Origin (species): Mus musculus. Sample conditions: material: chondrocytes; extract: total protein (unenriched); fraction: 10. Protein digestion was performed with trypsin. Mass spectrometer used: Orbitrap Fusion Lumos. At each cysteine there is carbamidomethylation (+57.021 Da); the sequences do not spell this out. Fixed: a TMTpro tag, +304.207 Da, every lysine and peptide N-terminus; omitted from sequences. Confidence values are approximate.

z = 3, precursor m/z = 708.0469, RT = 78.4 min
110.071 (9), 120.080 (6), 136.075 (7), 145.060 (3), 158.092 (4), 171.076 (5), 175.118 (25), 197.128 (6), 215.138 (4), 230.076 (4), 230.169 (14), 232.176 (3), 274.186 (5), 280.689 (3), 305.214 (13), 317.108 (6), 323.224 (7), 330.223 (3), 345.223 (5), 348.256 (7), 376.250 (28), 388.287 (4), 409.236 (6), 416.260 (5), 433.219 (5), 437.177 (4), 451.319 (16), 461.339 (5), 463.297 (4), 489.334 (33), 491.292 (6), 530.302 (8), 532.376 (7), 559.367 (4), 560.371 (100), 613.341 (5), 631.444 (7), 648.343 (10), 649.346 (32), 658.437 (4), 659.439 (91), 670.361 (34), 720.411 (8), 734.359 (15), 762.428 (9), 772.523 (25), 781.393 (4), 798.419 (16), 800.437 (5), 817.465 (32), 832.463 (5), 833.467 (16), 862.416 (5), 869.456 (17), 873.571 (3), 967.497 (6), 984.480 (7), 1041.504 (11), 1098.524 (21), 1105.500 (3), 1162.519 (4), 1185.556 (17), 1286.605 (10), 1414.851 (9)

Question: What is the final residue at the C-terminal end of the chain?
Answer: Arginine, R.

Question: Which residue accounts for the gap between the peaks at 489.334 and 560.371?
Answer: The residue matching the gap of 71.037 is alanine (A), residue mass 71.037.

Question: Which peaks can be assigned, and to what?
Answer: 560.37 -> b3 | 659.44 -> b4 | 670.36 -> y7-CH4SO | 489.33 -> b2 | 376.25 -> b1 | 175.12 -> y1 | 772.52 -> b5 | 1098.52 -> y12-CH4SO | 1185.56 -> y13-CH4SO | 869.46 -> y9-CH4SO | 798.42 -> y8-CH4SO | 734.36 -> y7 | 305.21 -> cleaved tag | 1041.50 -> y11-CH4SO | 1286.61 -> y14-CH4SO | 530.30 -> y5 | 631.44 -> a4 | 984.48 -> y10-CH4SO | 532.38 -> a3 | 348.26 -> a1 | 197.13 -> internal-LT-H2O | 317.11 -> internal-SGGD | 862.42 -> y8 | 461.34 -> a2 | 416.26 -> y4 | 274.19 -> y2 | 345.22 -> y3 | 613.34 -> y6-CH4SO | 158.09 -> y1-NH3 | 215.14 -> internal-LT | 230.08 -> internal-GGD | 1162.52 -> y12 | 145.06 -> internal-SG | 1105.50 -> y11 | 873.57 -> b6

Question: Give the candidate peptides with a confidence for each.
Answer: AIAVLTSGGDAQGM(+15.99)NAAVR
Assignment confidence: confident, 99%
Other candidates: none
Likely co-fragmented peptide: AASDIAMTELPPTHPIR, charge 3, m/z 708.72; its peaks: 649.35 -> b4 | 720.41 -> y6 | 762.43 -> b5 | 817.47 -> y7 | 833.47 -> b6